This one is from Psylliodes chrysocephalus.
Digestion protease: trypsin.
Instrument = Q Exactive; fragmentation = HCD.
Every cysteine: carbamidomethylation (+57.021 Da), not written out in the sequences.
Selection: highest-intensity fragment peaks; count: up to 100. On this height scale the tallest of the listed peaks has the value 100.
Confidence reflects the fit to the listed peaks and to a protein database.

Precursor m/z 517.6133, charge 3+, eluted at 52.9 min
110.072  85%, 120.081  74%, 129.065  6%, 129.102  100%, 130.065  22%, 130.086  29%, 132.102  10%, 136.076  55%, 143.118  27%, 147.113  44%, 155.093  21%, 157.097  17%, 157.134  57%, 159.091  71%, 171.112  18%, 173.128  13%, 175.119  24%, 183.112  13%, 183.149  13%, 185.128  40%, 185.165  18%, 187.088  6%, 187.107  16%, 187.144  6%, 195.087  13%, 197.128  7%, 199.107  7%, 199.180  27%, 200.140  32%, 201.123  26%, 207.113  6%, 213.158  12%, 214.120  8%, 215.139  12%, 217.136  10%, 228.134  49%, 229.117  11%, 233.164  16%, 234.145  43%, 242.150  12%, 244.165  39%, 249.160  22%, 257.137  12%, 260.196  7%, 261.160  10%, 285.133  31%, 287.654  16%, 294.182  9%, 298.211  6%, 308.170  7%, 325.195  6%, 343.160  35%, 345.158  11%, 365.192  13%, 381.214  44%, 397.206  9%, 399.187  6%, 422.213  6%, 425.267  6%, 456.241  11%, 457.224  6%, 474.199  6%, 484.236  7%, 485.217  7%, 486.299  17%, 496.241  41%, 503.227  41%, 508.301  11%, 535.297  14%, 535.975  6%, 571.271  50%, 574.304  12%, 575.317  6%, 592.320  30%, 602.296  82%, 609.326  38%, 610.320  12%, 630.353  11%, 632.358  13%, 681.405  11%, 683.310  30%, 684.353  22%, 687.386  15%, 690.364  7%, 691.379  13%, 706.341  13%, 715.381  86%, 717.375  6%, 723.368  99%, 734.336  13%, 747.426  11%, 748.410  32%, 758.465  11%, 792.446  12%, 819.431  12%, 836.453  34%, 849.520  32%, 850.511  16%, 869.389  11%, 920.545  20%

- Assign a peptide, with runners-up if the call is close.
  KMQDVLINLDFSK
Confidence in the match: 0.99

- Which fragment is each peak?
  y1 147.113 | y2 234.145 | y3 381.214 | y4 496.241 | y5 609.326 | y6 723.368 | y7 836.453 | b4 503.227 | b5 602.296 | b6 715.381 | y1-H2O 129.102 | y1-NH3 130.086 | y6-NH3 706.341 | y7-NH3 819.431 | b4-H2O 485.217 | a5 574.304 | a6 687.386 | internal-QDV 343.160 | internal-MQDV 474.199 | immonium F 120.081

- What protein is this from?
  Achaete scute target 1 (PSYICH_LOCUS4680, A0A9P0CJ58), residues 355 to 367.

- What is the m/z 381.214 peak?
  m/z 381.214 is y3: the last 3 residues (FSK), charge 1+.

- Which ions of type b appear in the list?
  b4, b5 and b6.